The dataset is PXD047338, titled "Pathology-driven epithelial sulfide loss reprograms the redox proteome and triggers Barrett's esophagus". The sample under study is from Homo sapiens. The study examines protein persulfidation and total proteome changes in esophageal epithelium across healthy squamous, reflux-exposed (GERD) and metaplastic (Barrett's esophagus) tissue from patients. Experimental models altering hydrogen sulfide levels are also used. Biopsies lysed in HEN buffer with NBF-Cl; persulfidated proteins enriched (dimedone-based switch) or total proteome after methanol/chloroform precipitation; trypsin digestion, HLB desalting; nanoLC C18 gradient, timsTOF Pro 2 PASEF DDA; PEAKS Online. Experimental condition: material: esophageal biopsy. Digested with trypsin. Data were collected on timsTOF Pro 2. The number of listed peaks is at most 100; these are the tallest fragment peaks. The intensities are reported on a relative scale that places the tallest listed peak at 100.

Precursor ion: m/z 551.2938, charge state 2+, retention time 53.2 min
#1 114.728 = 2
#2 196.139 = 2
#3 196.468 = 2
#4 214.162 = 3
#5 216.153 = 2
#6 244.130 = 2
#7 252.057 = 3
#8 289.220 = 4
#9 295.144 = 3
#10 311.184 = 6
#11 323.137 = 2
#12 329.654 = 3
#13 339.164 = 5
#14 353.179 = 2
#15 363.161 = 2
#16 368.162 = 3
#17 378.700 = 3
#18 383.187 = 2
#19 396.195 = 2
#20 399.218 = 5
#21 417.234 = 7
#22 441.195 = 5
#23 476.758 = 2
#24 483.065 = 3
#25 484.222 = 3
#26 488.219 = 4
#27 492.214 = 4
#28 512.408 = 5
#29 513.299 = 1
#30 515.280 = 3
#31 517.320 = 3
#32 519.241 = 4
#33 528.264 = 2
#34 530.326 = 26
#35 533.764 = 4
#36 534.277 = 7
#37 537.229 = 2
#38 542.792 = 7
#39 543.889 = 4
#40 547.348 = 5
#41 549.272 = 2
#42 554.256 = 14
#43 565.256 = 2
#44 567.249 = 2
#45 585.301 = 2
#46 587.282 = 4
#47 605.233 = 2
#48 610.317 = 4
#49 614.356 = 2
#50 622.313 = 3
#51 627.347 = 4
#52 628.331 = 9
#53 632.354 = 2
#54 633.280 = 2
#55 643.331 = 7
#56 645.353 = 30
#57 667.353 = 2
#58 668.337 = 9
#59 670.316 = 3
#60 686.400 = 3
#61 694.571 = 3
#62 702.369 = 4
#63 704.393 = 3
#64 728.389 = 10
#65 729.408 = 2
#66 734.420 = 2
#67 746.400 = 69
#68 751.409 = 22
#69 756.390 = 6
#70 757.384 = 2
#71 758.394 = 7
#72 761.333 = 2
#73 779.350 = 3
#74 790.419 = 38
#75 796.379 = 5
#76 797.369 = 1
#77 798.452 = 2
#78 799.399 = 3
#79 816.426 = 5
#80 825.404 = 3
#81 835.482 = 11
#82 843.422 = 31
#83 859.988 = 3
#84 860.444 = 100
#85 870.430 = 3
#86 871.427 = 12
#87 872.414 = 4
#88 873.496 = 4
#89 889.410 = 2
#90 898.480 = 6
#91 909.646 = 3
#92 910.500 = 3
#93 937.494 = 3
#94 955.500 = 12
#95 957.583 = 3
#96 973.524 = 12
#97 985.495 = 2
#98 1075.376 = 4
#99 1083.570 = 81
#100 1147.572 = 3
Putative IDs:
- QLNTDLELR (0.90)
Modifications: none
Formula: C46H80N14O17
Calculated monoisotopic mass: 1100.5826 Da
Precursor mass error: -8.7 ppm
Intensity explained: 42%
Peak labels: {"339.164": "b3-17", "513.299": "y4-17", "530.326": "y4", "554.256": "b5-18", "627.347": "y5-18", "628.331": "y5-17", "645.353": "y5", "728.389": "y6-18", "746.400": "y6", "796.379": "b7-18", "797.369": "b7-17", "843.422": "y7-17", "860.444": "y7", "973.524": "y8"}